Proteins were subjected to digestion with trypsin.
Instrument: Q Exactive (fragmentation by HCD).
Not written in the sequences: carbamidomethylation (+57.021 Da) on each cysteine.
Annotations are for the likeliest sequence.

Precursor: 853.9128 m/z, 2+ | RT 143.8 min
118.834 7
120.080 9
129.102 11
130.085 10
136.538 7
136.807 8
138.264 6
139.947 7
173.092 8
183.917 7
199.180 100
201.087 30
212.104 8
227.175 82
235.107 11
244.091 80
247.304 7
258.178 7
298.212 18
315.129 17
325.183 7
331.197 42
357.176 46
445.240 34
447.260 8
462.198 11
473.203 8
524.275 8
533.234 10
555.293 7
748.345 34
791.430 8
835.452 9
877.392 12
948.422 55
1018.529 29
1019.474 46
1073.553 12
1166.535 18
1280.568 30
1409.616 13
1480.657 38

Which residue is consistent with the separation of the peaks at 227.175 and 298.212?
Gap: 71.037 | Match: alanine (A) | Residue mass: 71.037

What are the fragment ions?
y3 +PSK = 331.197 | y4 +N = 445.240 | y7 +STD = 748.345 | y8 +E = 877.392 | y9 +A = 948.422 | y10 +A = 1019.474 | y11 +F = 1166.535 | y12 +N = 1280.568 | y13 +E = 1409.616 | y14 +A = 1480.657 | b2 +II = 227.175 | b3 +A = 298.212 | y1-H2O = 129.102 | y1-NH3 = 130.085 | b5-NH3 = 524.275 | a2 = 199.180 | internal AE-CO = 173.092 | internal AE = 201.087 | internal NP = 212.104 | internal EN = 244.091 | internal AEN = 315.129 | internal AENF = 462.198 | immonium F = 120.080

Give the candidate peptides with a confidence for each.
1) IIAENFAAESTDNPSK [almost certain, 99%]

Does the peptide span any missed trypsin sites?
Missed cleavages: none.

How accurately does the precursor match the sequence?
The theoretical value, m/z 853.9152, yields a relative error of -2.8 ppm.

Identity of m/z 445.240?
The identity of the m/z 445.240 peak is y4: the last 4 residues (NPSK), charge 1+.